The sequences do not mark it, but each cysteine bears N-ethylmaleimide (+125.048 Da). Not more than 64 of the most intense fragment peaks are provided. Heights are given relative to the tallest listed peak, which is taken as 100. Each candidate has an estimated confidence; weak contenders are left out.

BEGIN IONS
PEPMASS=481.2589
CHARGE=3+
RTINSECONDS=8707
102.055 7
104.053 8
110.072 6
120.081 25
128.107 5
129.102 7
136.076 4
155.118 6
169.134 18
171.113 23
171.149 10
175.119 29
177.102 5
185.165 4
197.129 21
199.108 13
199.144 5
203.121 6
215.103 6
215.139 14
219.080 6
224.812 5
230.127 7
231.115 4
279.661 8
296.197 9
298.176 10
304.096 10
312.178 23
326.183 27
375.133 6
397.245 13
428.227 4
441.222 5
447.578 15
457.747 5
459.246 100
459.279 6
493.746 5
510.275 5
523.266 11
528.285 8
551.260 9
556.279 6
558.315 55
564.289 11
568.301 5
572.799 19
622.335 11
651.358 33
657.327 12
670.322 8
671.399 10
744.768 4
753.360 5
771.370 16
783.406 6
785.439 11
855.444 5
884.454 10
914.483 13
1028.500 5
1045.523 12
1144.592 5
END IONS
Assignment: TPVVMENLVFHR
Match confidence: confident
Modified residues: none; Theoretical neutral mass: 1440.7548 Da; Error: +0.1 ppm; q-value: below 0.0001; Precursor neutral mass: 1440.755 Da; Residues whose order the peaks leave open: none
Fragment matches: 102.055 -> Imm-E, 104.053 -> Imm-M, 110.072 -> Imm-H, 120.081 -> Imm-F, 169.134 -> internal-PV-CO, 171.113 -> a2, 171.149 -> internal-VV-CO, 175.119 -> y1, 197.129 -> internal-PV, 199.108 -> b2, 199.144 -> internal-VV, 203.121 -> internal-VM-CO, 230.127 -> y3^2+, 231.115 -> internal-VM, 279.661 -> y4^2+, 296.197 -> internal-PVV, 298.176 -> b3, 312.178 -> y2, 375.133 -> internal-MEN, 397.245 -> b4, 447.578 -> y11^3+, 457.747 -> y7^2+, 459.246 -> y3, 510.275 -> b5-H2O, 523.266 -> y8^2+, 528.285 -> b5, 556.279 -> internal-PVVME, 558.315 -> y4, 564.289 -> y9-NH3^2+, 572.799 -> y9^2+, 622.335 -> y10^2+, 657.327 -> b6, 670.322 -> internal-PVVMEN, 671.399 -> y5, 753.360 -> b7-H2O, 771.370 -> b7, 785.439 -> y6, 884.454 -> b8, 914.483 -> y7, 1028.500 -> y8-NH3, 1045.523 -> y8, 1144.592 -> y9

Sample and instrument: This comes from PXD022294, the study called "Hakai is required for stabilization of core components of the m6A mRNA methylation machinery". This one is from Drosophila melanogaster. Experimental condition: strain: S2R+; material: cells; genotype: control knockdown (lacZ dsRNA). Proteins were proteolysed with trypsin. Spectra were acquired by HCD fragmentation; the instrument was Q Exactive Plus.